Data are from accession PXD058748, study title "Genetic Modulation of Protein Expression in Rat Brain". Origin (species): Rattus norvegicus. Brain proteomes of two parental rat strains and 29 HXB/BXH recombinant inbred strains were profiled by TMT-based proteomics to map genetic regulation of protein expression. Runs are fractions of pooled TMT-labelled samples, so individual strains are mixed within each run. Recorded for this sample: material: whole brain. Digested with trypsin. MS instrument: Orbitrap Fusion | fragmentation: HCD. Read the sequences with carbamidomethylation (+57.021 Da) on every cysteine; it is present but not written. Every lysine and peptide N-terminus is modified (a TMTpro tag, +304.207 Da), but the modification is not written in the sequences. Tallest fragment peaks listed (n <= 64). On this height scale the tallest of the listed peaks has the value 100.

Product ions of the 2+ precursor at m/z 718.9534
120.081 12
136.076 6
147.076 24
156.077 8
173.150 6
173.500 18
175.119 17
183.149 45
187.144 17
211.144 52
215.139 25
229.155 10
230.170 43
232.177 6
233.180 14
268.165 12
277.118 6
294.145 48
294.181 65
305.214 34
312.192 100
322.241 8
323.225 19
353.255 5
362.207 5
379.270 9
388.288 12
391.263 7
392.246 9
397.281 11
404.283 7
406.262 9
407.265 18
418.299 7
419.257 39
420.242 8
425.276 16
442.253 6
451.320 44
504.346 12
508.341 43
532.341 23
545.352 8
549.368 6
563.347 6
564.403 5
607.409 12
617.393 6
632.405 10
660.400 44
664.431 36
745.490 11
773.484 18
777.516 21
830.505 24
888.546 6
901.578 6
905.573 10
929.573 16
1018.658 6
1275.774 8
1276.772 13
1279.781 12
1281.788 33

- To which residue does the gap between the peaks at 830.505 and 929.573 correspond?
  Here the gap is 99.068, a match for valine (V) with its residue mass of 99.068.

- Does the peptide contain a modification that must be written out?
  No modification to report.

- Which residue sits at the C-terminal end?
  Lysine (K)

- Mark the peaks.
  b3 = 660.400, y1 = 451.320, y2 = 508.341, b1 = 419.257, y4 = 664.431, whole tag = 305.214, b5 = 830.505, b2 = 532.341, y5 = 777.516, b4 = 773.484, b6 = 929.573, a2 = 504.346, y3 = 607.409, a4 = 745.490, a3 = 632.405, y6 = 905.573, a1 = 391.263, y6-17 = 888.546, y7 = 1018.658, a6 = 901.578

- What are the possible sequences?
  NLQLGVGK 0.99